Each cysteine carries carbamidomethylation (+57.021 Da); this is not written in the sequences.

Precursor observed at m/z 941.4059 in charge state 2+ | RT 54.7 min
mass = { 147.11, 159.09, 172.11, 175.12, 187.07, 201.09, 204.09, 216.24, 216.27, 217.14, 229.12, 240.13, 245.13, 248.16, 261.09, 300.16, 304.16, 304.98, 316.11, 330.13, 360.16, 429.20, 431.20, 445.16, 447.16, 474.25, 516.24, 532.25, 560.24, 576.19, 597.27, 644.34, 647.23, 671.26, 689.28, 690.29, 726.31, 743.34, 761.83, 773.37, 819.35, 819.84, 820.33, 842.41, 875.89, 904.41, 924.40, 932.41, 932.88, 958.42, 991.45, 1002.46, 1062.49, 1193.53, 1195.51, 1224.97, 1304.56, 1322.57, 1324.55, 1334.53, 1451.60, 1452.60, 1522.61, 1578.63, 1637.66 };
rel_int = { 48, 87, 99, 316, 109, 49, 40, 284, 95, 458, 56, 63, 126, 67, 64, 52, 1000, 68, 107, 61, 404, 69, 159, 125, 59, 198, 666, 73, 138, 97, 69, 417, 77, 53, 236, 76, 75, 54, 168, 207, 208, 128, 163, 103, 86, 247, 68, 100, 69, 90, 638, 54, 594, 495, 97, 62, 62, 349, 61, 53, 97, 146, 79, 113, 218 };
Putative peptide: MLDAEEMASMEKPDER, probability 0.99
Monoisotopic mass: 1880.7954 Da
Precursor mass error: +1.0 ppm
Matched intensity: 78%
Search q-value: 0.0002
Marked peaks: 175.12 is y1, 187.07 is internal DA, 201.09 is internal AE, 217.14 is a2, 229.12 is internal LD, 245.13 is b2, 261.09 is internal EM, 300.16 is internal LDA, 304.16 is y2, 316.11 is internal DAE, 330.13 is internal AEE, 360.16 is b3, 429.20 is internal LDAE, 431.20 is b4, 445.16 is internal DAEE, 516.24 is y4, 560.24 is b5, 597.27 is y10++, 644.34 is y5, 671.26 is b6-H2O, 689.28 is b6, 726.31 is y12++, 761.83 is y13++, 773.37 is y6, 819.35 is y14++, 820.33 is b7, 875.89 is y15++, 904.41 is y7, 932.88 is prec-NH3++, 991.45 is y8, 1062.49 is y9, 1193.53 is y10, 1304.56 is y11-H2O, 1322.57 is y11, 1451.60 is y12, 1452.60 is y12 iso1, 1578.63 is b14, 1637.66 is y14

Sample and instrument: Protein digestion was performed with trypsin. The instrument was Q Exactive HF-X, and the fragmentation method was HCD.